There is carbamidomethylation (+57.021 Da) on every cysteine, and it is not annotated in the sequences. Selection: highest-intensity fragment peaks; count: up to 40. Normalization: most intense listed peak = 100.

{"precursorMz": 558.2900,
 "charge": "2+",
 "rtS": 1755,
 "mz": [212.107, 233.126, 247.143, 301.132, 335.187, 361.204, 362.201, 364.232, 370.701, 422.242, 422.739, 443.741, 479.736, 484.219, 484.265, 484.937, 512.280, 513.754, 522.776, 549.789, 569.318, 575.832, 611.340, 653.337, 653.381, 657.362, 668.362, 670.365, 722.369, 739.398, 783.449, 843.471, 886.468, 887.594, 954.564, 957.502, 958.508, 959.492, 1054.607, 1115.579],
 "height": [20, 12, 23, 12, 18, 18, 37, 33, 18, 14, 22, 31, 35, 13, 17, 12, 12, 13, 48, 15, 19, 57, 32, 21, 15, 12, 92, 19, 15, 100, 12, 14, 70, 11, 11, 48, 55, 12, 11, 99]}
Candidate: ASAFAGHLWR, confident
Modifications: none
Mass error: -1.6 ppm
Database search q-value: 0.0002
Protein match: CHASE2 membrane receptor (CCNA_00635, A0A0H3C5X1)
Organism: Caulobacter vibrioides
Fragment annotation:
y6: 739.398
precursor: 1115.579
y5: 668.362
y7: 886.468
y8 M+1: 958.508
y8: 957.502
y9²⁺: 522.776
y4: 611.340
y7²⁺: 443.741
y2: 361.204
y6-NH3: 722.369

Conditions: The biological source of the sample is Caulobacter vibrioides NA1000. enzyme=trypsin. Mass spectrometer: timsTOF Pro.